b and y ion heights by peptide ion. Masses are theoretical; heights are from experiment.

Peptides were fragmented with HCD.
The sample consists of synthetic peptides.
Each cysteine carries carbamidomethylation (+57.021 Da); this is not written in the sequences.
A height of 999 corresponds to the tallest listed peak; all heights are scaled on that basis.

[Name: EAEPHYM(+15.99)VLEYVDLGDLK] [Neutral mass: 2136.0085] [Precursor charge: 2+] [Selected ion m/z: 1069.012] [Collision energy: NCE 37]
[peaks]
* 147.113 -> 634 = y1,
* 201.087 -> 168 = b2,
* 260.197 -> 999 = y2,
* 330.130 -> 81 = b3,
* 375.224 -> 212 = y3,
* 432.245 -> 441 = y4,
* 545.329 -> 603 = y5,
* 564.241 -> 293 = b5,
* 608.271 -> 89 = b10^2+,
* 660.356 -> 389 = y6,
* 727.305 -> 294 = b6,
* 759.425 -> 165 = y7,
* 874.340 -> 154 = b7,
* 922.488 -> 219 = y8,
* 973.408 -> 207 = b8,
* 1004.490 -> 62 = y17^2+,
* 1051.531 -> 147 = y9,
* 1086.492 -> 123 = b9,
* 1164.615 -> 153 = y10,
* 1215.535 -> 231 = b10,
* 1378.598 -> 71 = b11

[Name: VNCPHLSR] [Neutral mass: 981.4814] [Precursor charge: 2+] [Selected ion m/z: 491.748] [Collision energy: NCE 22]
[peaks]
* 175.119 -> 42 = y1,
* 214.119 -> 296 = b2,
* 256.651 -> 70 = y4^2+,
* 262.151 -> 136 = y2,
* 305.177 -> 34 = y5^2+,
* 374.149 -> 452 = b3,
* 375.235 -> 101 = y3,
* 385.192 -> 579 = y6^2+,
* 442.214 -> 586 = y7^2+,
* 512.294 -> 68 = y4,
* 608.261 -> 63 = b5,
* 609.347 -> 999 = y5,
* 721.345 -> 77 = b6,
* 769.377 -> 458 = y6,
* 808.377 -> 26 = b7,
* 883.420 -> 76 = y7

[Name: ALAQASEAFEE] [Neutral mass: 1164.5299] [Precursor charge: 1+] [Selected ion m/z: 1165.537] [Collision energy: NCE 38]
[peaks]
* 148.060 -> 35 = y1,
* 185.128 -> 999 = b2,
* 256.166 -> 545 = b3,
* 384.224 -> 250 = b4,
* 455.261 -> 132 = b5,
* 542.293 -> 39 = b6,
* 671.336 -> 33 = b7

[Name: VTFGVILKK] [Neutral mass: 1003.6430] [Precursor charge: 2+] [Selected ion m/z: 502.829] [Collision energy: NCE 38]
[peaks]
* 147.113 -> 263 = y1,
* 201.123 -> 526 = b2,
* 275.208 -> 648 = y2,
* 300.726 -> 14 = y5^2+,
* 329.237 -> 21 = y6^2+,
* 388.292 -> 549 = y3,
* 402.771 -> 145 = y7^2+,
* 405.213 -> 300 = b4,
* 453.295 -> 60 = y8^2+,
* 501.376 -> 420 = y4,
* 504.282 -> 19 = b5,
* 600.444 -> 153 = y5,
* 657.466 -> 999 = y6,
* 804.534 -> 755 = y7,
* 905.582 -> 411 = y8

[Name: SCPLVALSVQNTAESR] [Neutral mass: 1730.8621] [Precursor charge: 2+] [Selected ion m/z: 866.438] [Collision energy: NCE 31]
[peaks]
* 175.119 -> 69 = y1,
* 248.070 -> 154 = b2,
* 345.123 -> 100 = b3,
* 458.207 -> 320 = b4,
* 557.275 -> 109 = b5,
* 677.321 -> 115 = y6,
* 742.907 -> 172 = y14^2+,
* 805.380 -> 171 = y7,
* 904.448 -> 298 = y8,
* 991.480 -> 843 = y9,
* 1104.564 -> 512 = y10,
* 1175.601 -> 999 = y11,
* 1274.670 -> 533 = y12,
* 1387.754 -> 111 = y13,
* 1484.807 -> 126 = y14

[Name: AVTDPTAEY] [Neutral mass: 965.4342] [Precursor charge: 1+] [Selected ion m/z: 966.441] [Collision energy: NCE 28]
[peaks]
* 171.113 -> 175 = b2,
* 272.160 -> 25 = b3,
* 382.161 -> 66 = y3,
* 387.187 -> 181 = b4,
* 483.209 -> 46 = y4,
* 484.240 -> 73 = b5,
* 580.261 -> 999 = y5,
* 585.288 -> 157 = b6,
* 656.325 -> 333 = b7,
* 695.288 -> 126 = y6,
* 785.368 -> 341 = b8,
* 796.336 -> 26 = y7

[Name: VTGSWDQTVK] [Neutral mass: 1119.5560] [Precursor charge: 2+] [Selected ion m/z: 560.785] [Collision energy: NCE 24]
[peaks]
* 147.113 -> 60 = y1,
* 201.123 -> 391 = b2,
* 246.181 -> 20 = y2,
* 258.145 -> 7 = b3,
* 345.177 -> 46 = b4,
* 347.229 -> 21 = y3,
* 388.701 -> 18 = y6^2+,
* 432.217 -> 9 = y7^2+,
* 460.727 -> 43 = y8^2+,
* 475.287 -> 36 = y4,
* 511.251 -> 239 = y9^2+,
* 531.256 -> 10 = b5,
* 590.314 -> 95 = y5,
* 646.283 -> 11 = b6,
* 774.342 -> 10 = b7,
* 776.394 -> 169 = y6,
* 863.426 -> 101 = y7,
* 920.447 -> 999 = y8,
* 1021.495 -> 283 = y9

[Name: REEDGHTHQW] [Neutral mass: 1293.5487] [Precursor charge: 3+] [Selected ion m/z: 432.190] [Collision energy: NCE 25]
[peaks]
* 205.097 -> 419 = y1,
* 333.156 -> 203 = y2,
* 354.664 -> 197 = y5^2+,
* 362.654 -> 275 = b6^2+,
* 383.175 -> 360 = y6^2+,
* 481.707 -> 999 = b8^2+,
* 530.221 -> 514 = b4,
* 545.737 -> 990 = b9^2+,
* 587.242 -> 285 = b5,
* 825.349 -> 182 = b7

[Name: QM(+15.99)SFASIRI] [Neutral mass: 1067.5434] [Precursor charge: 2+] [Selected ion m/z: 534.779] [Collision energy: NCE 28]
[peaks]
* 132.102 -> 47 = y1,
* 276.101 -> 115 = b2,
* 288.203 -> 158 = y2,
* 363.133 -> 35 = b3,
* 397.232 -> 17 = y7^2+,
* 401.287 -> 135 = y3,
* 469.232 -> 306 = b8^2+,
* 488.319 -> 607 = y4,
* 510.202 -> 15 = b4,
* 559.356 -> 999 = y5,
* 706.425 -> 232 = y6,
* 793.457 -> 621 = y7,
* 940.492 -> 43 = y8

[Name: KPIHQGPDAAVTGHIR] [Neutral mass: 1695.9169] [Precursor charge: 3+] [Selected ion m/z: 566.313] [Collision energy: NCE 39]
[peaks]
* 175.119 -> 304 = y1,
* 213.135 -> 94 = y3^2+,
* 226.155 -> 47 = b2,
* 238.653 -> 9 = b4^2+,
* 241.645 -> 44 = y4^2+,
* 288.203 -> 100 = y2,
* 292.169 -> 103 = y5^2+,
* 302.682 -> 12 = b5^2+,
* 331.193 -> 33 = b6^2+,
* 339.239 -> 73 = b3,
* 341.703 -> 26 = y6^2+,
* 379.719 -> 26 = b7^2+,
* 425.262 -> 101 = y3,
* 437.233 -> 267 = b8^2+,
* 472.751 -> 219 = b9^2+,
* 482.283 -> 406 = y4,
* 508.270 -> 91 = b10^2+,
* 518.780 -> 9 = y10^2+,
* 557.804 -> 9 = b11^2+,
* 583.331 -> 999 = y5,
* 604.357 -> 46 = b5,
* 661.378 -> 58 = b6,
* 679.850 -> 51 = y13^2+,
* 682.399 -> 438 = y6,
* 736.392 -> 29 = y14^2+,
* 753.437 -> 241 = y7,
* 824.474 -> 166 = y8,
* 873.458 -> 45 = b8,
* 939.501 -> 80 = y9,
* 944.495 -> 60 = b9,
* 1015.532 -> 112 = b10,
* 1036.553 -> 52 = y10,
* 1093.575 -> 113 = y11,
* 1114.600 -> 12 = b11,
* 1221.633 -> 23 = y12

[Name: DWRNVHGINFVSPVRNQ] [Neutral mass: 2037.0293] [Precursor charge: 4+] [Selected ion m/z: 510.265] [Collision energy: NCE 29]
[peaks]
* 147.076 -> 37 = y1,
* 261.119 -> 6 = y2,
* 307.174 -> 309 = y5^2+,
* 350.690 -> 90 = y6^2+,
* 404.696 -> 27 = b6^2+,
* 417.220 -> 62 = y3,
* 433.207 -> 94 = b7^2+,
* 458.215 -> 6 = b3,
* 475.906 -> 133 = b12^3+,
* 489.749 -> 130 = b8^2+,
* 516.289 -> 115 = y4,
* 541.279 -> 6 = b14^3+,
* 546.770 -> 999 = b9^2+,
* 613.342 -> 647 = y5,
* 620.305 -> 964 = b10^2+,
* 669.839 -> 99 = b11^2+,
* 671.326 -> 37 = b5,
* 700.374 -> 678 = y6,
* 713.355 -> 28 = b12^2+,
* 799.442 -> 13 = y7,
* 808.385 -> 59 = b6,
* 865.406 -> 10 = b7,
* 978.490 -> 17 = b8,
* 1092.533 -> 8 = b9

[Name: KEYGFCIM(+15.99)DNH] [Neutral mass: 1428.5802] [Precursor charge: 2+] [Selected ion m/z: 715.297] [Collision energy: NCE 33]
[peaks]
* 156.077 -> 999 = y1,
* 258.145 -> 195 = b2,
* 270.120 -> 407 = y2,
* 323.137 -> 12 = y5^2+,
* 385.147 -> 214 = y3,
* 403.152 -> 16 = y6^2+,
* 421.208 -> 155 = b3,
* 476.686 -> 11 = y7^2+,
* 478.230 -> 69 = b4,
* 532.182 -> 232 = y4,
* 586.729 -> 12 = y9^2+,
* 625.298 -> 90 = b5,
* 645.266 -> 88 = y5,
* 785.329 -> 65 = b6,
* 805.297 -> 104 = y6,
* 898.413 -> 69 = b7,
* 952.365 -> 41 = y7,
* 1009.387 -> 105 = y8,
* 1045.448 -> 16 = b8,
* 1160.475 -> 31 = b9,
* 1172.450 -> 82 = y9,
* 1274.518 -> 19 = b10,
* 1301.493 -> 22 = y10